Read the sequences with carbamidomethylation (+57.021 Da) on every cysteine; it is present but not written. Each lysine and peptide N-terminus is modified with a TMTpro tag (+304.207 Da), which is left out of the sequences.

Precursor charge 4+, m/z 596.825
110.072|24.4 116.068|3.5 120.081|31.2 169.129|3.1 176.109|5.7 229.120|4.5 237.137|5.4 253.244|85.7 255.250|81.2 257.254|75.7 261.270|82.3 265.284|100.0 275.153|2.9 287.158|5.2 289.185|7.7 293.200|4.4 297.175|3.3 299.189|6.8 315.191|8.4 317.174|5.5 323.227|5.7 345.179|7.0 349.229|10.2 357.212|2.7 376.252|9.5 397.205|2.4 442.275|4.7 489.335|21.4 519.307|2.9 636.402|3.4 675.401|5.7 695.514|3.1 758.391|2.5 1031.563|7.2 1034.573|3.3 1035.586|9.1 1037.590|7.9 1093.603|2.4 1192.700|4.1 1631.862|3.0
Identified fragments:
immonium H	110.072
immonium F	120.081
b1	376.252
b2	489.335
y6-H2O	1037.590
Sequence: AIPHFTATADAFKDDR [weak]

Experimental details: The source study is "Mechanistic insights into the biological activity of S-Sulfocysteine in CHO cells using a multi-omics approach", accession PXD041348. Organism(s): Cricetulus griseus. Sample details: run type: fraction series; strain: CHO-K1 GS; material: cells; extract: tryptic peptides, high pH reversed-phase fraction; fraction: fraction 3. The digesting enzyme was trypsin. The data come from timsTOF Pro.